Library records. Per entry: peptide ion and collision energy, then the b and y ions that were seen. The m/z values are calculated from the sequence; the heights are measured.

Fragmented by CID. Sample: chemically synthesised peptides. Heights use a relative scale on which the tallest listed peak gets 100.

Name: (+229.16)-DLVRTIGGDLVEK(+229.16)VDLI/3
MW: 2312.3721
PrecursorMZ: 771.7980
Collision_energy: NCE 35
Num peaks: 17
345.197 6 b1
557.350 3 b3
578.830 100 b9 2+
579.371 12 y8 2+
635.372 6 b10 2+
684.906 34 b11 2+
749.427 16 b12 2+
750.448 9 y12 2+
816.539 6 y5
927.582 6 b6
928.556 3 y15 2+
945.582 6 y6
984.604 6 b7
1035.104 6 b15 2+
1044.650 3 y7
1156.652 3 b9
1157.734 28 y8

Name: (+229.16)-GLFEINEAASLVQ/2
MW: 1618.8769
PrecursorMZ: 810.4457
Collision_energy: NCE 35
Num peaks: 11
246.145 20 y2
446.261 20 y4
517.298 20 y5
588.335 90 y6
789.471 10 b5
1032.556 20 b7
1103.593 20 b8
1174.631 50 b9
1261.663 30 b10
1374.747 100 b11
1473.815 50 b12

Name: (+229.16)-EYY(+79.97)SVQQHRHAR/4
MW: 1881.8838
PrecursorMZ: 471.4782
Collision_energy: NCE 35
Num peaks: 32
175.119 13 y1
192.111 2 y3 2+
226.130 2 y5 3+
246.156 5 y2
268.816 1 y6 3+
270.162 12 y4 2+
311.502 13 y7 3+
338.691 31 y5 2+
344.525 6 y8 3+
359.213 28 b1
373.536 18 y9 3+
383.215 19 y3
402.720 42 y6 2+
466.750 6 y7 2+
500.899 9 b9 3+
508.900 6 y11 3+
516.284 28 y8 2+
522.276 67 b2
539.316 10 y4
546.586 6 b10 3+
559.800 100 y9 2+
570.265 7 b11 3+
672.795 6 b8 2+
676.375 1 y5
681.315 11 y10 2+
750.845 3 b9 2+
762.846 2 y11 2+
765.306 18 b3
852.338 21 b4
854.893 1 b11 2+
951.406 6 b5
1079.465 1 b6

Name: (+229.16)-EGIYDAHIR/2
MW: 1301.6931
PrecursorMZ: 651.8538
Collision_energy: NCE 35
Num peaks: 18
248.653 2 y4 2+
288.203 1 y2
359.213 7 b1
416.234 4 b2
425.262 2 y3
496.299 100 y4
508.256 17 b7 2+
529.318 9 b3
564.798 5 b8 2+
611.326 3 y5
692.382 4 b4
774.389 7 y6
807.409 97 b5
878.446 12 b6
887.473 2 y7
944.495 10 y8
1015.505 7 b7
1128.589 7 b8

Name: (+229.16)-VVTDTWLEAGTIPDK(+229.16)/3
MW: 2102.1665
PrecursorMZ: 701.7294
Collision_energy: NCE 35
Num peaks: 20
329.239 3 b1
376.276 18 y1
428.307 3 b2
491.303 6 y2
529.355 2 b3
530.298 3 y8 2+
586.840 2 y9 2+
588.355 100 y3
644.382 6 b4
679.880 38 y10 2+
730.403 3 y11 2+
745.429 2 b5
802.487 3 y5
838.441 5 y13 2+
859.509 6 y6
930.546 6 y7
931.509 8 b6
1044.593 2 b7
1172.672 2 y9
1244.672 3 b9

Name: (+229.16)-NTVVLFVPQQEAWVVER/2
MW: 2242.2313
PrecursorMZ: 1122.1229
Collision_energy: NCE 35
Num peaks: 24
344.213 1 b1
403.230 2 y3
445.261 10 b2
502.298 2 y4
544.329 18 b3
643.398 33 b4
756.482 41 b5
759.415 7 y6
800.928 1 y13 2+
888.457 1 y7
903.550 43 b6
950.520 5 y16 2+
1002.619 52 b7
1016.516 3 y8
1099.671 13 b8
1241.627 100 y10
1340.696 44 y11
1484.831 5 b11
1487.764 28 y12
1600.848 28 y13
1699.917 23 y14
1741.948 2 b13
1798.985 2 y15
1841.016 1 b14

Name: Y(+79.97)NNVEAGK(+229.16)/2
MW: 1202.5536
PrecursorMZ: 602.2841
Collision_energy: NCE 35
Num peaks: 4
433.297 2 y2
504.334 2 y3
571.191 100 b4
633.377 3 y4

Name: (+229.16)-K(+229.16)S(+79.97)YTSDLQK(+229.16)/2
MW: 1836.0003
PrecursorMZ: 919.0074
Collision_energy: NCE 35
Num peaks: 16
376.276 18 y1
460.766 1 y6 2+
504.334 7 y2
587.428 27 b1
617.418 100 y3
731.373 37 b8 2+
732.445 10 y4
754.426 1 b2
819.477 25 y5
920.525 2 y6
1083.588 29 y7
1105.569 1 b5
1220.596 46 b6
1250.587 5 y8
1333.681 3 b7
1461.739 6 b8

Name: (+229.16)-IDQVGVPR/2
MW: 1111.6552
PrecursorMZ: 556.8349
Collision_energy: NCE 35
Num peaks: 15
175.119 7 y1
272.172 12 y2
343.254 13 b1
371.240 4 y3
385.711 1 y7 2+
428.262 10 y4
458.281 100 b2
527.330 10 y5
586.340 13 b3
655.389 83 y6
685.408 9 b4
742.430 23 b5
770.416 22 y7
841.498 48 b6
938.551 7 b7

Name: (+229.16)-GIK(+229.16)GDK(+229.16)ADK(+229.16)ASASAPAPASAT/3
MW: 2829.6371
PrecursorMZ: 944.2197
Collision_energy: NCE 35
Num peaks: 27
446.225 11 y5
465.295 6 b5 2+
614.314 7 y7
643.924 2 b6 2+
679.442 2 b7 2+
685.352 2 y8
737.391 41 y14 2+
757.534 3 b3
772.384 13 y9
814.555 2 b4
915.585 6 b9 2+
929.582 13 b5
930.453 4 y11
951.103 5 b10 2+
994.619 4 b11 2+
1030.138 11 b12 2+
1073.654 12 b13 2+
1109.172 59 b14 2+
1157.699 6 b15 2+
1193.217 100 b16 2+
1241.744 1 b17 2+
1277.262 5 b18 2+
1320.778 1 b19 2+
1357.877 1 b7
1358.748 8 y13
1472.904 5 b8
1473.775 3 y14

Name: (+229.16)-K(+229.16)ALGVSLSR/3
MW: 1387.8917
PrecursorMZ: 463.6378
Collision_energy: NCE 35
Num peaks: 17
175.119 11 y1
262.151 1 y2
281.171 1 y5 2+
294.218 19 b1 2+
329.736 24 b2 2+
375.235 2 y3
386.278 35 b3 2+
414.789 31 b4 2+
507.839 52 b6 2+
561.336 3 y5
564.381 40 b7 2+
607.897 43 b8 2+
618.357 100 y6
658.465 1 b2
731.441 7 y7
771.549 1 b3
802.478 9 y8